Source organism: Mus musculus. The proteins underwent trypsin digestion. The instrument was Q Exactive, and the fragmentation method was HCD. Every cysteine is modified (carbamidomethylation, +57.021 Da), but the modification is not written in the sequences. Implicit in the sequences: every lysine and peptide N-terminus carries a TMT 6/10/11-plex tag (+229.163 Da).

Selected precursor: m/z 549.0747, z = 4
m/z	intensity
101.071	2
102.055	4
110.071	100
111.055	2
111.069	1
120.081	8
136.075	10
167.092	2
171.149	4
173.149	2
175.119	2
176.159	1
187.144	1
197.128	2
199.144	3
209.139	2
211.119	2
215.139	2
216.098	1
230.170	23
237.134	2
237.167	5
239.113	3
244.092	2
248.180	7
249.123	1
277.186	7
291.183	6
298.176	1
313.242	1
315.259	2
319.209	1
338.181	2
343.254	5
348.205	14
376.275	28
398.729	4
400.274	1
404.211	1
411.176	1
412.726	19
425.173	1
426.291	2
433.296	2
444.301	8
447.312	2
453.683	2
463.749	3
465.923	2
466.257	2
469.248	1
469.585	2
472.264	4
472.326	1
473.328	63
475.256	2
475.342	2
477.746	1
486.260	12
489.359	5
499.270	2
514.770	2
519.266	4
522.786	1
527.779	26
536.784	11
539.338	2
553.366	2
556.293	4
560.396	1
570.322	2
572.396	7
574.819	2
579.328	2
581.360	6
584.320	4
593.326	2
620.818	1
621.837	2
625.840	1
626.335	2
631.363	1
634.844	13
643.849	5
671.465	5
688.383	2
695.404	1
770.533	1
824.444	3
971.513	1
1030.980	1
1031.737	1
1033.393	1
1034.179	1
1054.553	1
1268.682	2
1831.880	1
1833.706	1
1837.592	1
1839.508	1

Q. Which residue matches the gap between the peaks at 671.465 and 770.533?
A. Delta = 99.068; match: valine (V) (residue mass 99.068).

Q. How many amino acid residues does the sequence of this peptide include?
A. Peptide length = 15 residues.

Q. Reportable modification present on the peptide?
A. Nope.

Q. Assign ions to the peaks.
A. y1 (376.275); y2 (473.328); y2 2+ (237.167); y3 (572.396); y4 (671.465); y5 (770.533); b1 (343.254); b2 (444.301); b3 (581.360); b3 2+ (291.183); b4 (695.404); b4 2+ (348.205); b5 (824.444); b5 2+ (412.726); b6 (971.513); b6 2+ (486.260); b7 2+ (536.784); b8 2+ (593.326); b9 2+ (643.849); b10 3+ (475.256); b2-H2O (426.291); b5-NH3 2+ (404.211); b6-NH3 2+ (477.746); b7-H2O (1054.553); b7-H2O 2+ (527.779); b8-H2O 2+ (584.320); b9-H2O (1268.682); b9-H2O 2+ (634.844); a1 (315.259); a3 (553.366); int. VV-CO (171.149); int. TI-CO (187.144); int. VP (197.128); int. VV (199.144); int. HV-CO (209.139); int. TH-CO (211.119); int. TI (215.139); int. NE-CO (216.098); int. HV (237.134); int. TH (239.113); int. NE (244.092); int. FT (249.123); int. THV (338.181); immonium E (102.055); immonium H (110.071); immonium F (120.081); tag ion (230.170)

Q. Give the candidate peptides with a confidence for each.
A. LTHNEFTITHVVVPK [99%]

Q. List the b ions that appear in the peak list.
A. b1, b2, b3, b4, b5, b6, b7, b8, b9 and b10.

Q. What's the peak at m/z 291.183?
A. m/z 291.183 represents b3 2+, namely the first 3 residues (LTH), charge 2+.

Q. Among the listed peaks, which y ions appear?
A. y1, y2, y3, y4 and y5.

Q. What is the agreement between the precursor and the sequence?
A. Expected m/z 549.0754; deviation -1.2 ppm.